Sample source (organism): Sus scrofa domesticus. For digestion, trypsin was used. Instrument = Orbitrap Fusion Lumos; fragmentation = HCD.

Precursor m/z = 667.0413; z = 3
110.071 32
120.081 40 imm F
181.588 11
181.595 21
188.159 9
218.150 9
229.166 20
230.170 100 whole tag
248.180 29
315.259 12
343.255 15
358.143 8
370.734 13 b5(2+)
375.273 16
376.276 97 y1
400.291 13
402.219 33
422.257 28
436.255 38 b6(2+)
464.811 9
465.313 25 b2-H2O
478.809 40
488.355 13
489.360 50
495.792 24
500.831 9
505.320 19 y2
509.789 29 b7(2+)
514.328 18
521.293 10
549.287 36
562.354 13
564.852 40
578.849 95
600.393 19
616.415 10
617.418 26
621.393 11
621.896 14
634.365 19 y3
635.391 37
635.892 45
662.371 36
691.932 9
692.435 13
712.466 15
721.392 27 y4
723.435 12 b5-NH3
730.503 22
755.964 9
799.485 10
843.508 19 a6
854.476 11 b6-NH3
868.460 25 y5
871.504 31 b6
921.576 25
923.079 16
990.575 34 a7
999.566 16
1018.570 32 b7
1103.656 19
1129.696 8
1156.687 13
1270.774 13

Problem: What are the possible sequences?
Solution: (tmt)-RPVSAMFIFSEEK(tmt) (prob. 0.99)

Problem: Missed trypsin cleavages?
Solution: Count: 0.

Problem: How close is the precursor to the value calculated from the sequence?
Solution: By calculation the m/z is 667.0411, which means an error of +0.3 ppm.